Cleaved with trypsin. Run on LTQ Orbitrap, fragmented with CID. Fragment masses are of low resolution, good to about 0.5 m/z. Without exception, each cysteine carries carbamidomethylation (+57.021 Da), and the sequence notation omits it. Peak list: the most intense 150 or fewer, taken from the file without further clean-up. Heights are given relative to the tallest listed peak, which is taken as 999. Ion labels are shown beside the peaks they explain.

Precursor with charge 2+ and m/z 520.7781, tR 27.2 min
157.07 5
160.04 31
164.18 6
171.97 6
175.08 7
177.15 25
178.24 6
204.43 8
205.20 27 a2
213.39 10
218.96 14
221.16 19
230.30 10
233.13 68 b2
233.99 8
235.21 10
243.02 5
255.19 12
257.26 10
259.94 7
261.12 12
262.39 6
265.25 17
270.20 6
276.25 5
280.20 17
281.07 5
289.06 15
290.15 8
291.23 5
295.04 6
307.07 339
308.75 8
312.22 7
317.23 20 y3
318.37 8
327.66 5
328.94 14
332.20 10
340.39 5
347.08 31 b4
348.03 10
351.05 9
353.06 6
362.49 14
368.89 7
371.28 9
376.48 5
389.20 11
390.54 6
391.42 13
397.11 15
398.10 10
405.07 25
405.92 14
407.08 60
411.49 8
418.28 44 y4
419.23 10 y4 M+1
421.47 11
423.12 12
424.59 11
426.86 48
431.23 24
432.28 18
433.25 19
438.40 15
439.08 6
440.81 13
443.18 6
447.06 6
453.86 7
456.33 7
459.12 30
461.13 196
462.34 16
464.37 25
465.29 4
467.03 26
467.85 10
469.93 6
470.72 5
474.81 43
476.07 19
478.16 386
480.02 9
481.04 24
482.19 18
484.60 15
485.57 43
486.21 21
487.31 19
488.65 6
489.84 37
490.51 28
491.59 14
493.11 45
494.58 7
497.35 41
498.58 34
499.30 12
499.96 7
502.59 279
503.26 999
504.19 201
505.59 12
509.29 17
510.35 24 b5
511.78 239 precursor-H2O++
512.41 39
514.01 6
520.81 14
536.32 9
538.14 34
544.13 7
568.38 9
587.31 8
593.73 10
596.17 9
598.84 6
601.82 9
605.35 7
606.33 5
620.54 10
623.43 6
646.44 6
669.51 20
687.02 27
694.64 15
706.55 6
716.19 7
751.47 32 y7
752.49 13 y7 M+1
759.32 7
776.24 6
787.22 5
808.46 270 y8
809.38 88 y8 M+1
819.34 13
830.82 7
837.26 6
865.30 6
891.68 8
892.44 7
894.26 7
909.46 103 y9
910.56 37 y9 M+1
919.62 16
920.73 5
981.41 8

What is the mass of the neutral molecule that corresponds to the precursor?
The m/z less the proton mass (1.00728), all multiplied by 2, is 1039.542 Da.

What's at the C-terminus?
K (lysine).

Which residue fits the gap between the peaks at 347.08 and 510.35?
Difference 163.27, in line with tyrosine (Y) (residue mass 163.06).

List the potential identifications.
MTGGYITLGK
Est. probability: 0.99